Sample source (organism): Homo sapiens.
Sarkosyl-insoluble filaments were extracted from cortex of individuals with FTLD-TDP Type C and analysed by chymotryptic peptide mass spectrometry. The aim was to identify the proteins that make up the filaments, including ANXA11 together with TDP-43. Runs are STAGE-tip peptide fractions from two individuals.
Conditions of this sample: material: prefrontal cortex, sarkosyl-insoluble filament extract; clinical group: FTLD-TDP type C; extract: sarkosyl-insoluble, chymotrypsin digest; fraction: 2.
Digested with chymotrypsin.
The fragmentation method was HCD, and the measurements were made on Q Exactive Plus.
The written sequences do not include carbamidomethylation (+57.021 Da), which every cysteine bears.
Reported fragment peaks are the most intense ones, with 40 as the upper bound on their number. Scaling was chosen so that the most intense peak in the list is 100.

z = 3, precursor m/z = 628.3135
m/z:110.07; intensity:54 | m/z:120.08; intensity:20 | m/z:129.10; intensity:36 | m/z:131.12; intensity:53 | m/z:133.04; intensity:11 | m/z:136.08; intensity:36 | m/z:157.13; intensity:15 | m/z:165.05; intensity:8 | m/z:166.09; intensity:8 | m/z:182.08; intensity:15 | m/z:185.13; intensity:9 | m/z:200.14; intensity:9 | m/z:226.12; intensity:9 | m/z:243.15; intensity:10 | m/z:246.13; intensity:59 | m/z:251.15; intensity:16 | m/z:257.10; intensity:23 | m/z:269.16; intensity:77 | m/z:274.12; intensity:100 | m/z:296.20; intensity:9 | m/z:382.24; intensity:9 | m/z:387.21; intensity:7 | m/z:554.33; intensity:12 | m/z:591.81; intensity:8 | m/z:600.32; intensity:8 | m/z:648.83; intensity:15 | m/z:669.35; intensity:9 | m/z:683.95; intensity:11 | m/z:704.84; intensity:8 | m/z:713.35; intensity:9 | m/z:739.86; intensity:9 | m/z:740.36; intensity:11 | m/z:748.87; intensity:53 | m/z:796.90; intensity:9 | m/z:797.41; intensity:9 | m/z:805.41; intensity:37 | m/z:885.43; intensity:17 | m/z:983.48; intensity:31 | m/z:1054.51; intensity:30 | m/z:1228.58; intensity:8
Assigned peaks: 269.16 (y2 +HL), 382.24 (y3 +I), 554.33 (y5 +AT), 669.35 (y6 +D), 797.41 (y7 +Q), 983.48 (y9 +GE), 1054.51 (y10 +A), 591.81 (y11^2 +K), 648.83 (y12^2 +N), 713.35 (y13^2 +E), 748.87 (y14^2 +A), 805.41 (y15^2 +I), 885.43 (y16^2 +C), 274.12 (b2 +IC), 387.21 (b3 +I), 251.15 (y2-H2O), 704.84 (y13-NH3^2), 739.86 (y14-H2O^2), 740.36 (y14-NH3^2), 796.90 (y15-NH3^2), 246.13 (a2), 157.13 (internal IA-CO), 185.13 (internal IA), 200.14 (internal KA), 243.15 (internal NK), 110.07 (immonium H), 133.04 (immonium C(cam))
Interpretation: ICIAENKAGEQDATIHL [0.99]
Elemental formula: C79H131N23O28S | Monoisotopic mass: 1881.9255 Da | Intensity explained: 73% | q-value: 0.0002 | Protein: Neural cell adhesion molecule 1 (NCAM1, P13591) | Location: 286-302 | Measured neutral mass: 1881.919 Da